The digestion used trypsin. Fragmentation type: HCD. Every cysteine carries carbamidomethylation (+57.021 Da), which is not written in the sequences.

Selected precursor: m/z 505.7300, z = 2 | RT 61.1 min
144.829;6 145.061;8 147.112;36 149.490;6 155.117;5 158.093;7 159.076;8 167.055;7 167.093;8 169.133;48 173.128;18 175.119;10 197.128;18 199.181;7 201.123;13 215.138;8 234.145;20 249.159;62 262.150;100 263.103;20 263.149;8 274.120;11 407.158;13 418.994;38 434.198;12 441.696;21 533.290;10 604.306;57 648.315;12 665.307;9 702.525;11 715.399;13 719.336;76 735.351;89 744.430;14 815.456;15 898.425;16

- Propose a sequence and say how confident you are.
  1) GSFDVAGDSR - 99%

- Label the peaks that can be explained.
  145.06 b2, 158.09 y1-NH3, 175.12 y1, 262.15 y2, 274.12 b3-H2O, 407.16 b4, 434.20 y4, 604.31 y6, 719.34 y7

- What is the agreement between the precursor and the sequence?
  Error -1.0 ppm vs. calculated m/z 505.7305.

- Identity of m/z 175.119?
  The peak at m/z 175.119 belongs to y1, i.e. the last residue (R), charge 1+.